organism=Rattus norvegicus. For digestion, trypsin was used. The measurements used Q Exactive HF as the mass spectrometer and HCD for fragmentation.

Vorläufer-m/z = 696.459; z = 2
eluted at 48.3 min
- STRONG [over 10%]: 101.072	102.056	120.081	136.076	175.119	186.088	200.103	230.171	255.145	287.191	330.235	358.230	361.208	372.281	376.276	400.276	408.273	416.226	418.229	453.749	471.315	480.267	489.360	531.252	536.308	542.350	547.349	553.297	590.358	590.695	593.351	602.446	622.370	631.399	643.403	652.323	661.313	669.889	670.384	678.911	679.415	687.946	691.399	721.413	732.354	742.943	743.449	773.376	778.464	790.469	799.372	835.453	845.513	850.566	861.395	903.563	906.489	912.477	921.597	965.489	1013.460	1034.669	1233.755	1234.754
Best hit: (+229.16)-QLATFILK(+229.16)
Confidence: secure
Not ruled out: none close
Modifications: a TMT 6/10/11-plex tag on the N-terminus and a TMT 6/10/11-plex tag on K8
Elemental formula: C61[13C]8H116N12[15N]2O15
Theoretical neutral mass: 1390.8954 Da
From protein: Galactocerebrosidase (Galc, G3V6H1)
Residues: 407-414
Species: Rattus norvegicus
Stretches of unproven order: none
Interpreted peaks: 101.07 -> Q immonium | 120.08 -> F immonium | 230.17 -> intact tag | 330.24 -> a1 | 358.23 -> b1 | 376.28 -> y1 | 471.32 -> b2 | 489.36 -> y2 | 542.35 -> b3 | 602.45 -> y3 | 643.40 -> b4 | 687.95 -> precursor-NH3^2 | 790.47 -> b5 | 850.57 -> y5 | 903.56 -> b6 | 921.60 -> y6 | 1034.67 -> y7
Probably mixed in: (+229.16)-MEGNAEESTLFC(+57.02)FAVR, charge 3, m/z 697.34; its peaks: 175.12 -> y1 | 652.32 -> y5 | 732.35 -> b5 | 861.40 -> b6 | 912.48 -> y7